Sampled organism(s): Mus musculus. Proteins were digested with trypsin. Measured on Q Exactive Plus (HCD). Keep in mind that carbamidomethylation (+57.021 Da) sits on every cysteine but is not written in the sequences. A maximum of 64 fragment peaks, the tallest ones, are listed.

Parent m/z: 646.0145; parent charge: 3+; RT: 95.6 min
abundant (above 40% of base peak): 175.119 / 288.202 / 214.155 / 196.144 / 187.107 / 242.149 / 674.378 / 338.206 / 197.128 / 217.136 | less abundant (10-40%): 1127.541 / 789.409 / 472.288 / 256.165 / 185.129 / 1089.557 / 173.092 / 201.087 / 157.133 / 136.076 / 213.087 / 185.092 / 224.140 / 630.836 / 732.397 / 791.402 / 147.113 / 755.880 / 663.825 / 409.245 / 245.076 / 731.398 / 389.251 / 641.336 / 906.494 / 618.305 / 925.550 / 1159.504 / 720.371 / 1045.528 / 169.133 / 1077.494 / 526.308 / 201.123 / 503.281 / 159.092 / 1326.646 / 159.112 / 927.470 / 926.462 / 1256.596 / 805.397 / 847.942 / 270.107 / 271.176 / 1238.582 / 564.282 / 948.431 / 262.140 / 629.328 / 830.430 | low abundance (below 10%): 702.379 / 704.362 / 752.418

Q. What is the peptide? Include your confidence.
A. QLLAALAQSNHDTTPTVR (confidence 0.99)

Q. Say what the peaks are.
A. 175.12 = y1, 472.29 = y4, 674.38 = y6, 789.41 = y7, 926.46 = y8, 1127.54 = y10, 564.28 = y10++, 1326.65 = y12, 663.83 = y12++, 720.37 = y13++, 755.88 = y14++, 791.40 = y15++, 847.94 = y16++, 242.15 = b2, 1238.58 = y11-NH3, 224.14 = b2-H2O, 338.21 = b3-NH3, 409.25 = b4-NH3, 214.16 = a2, 256.17 = int. LAA, 927.47 = y8 isotope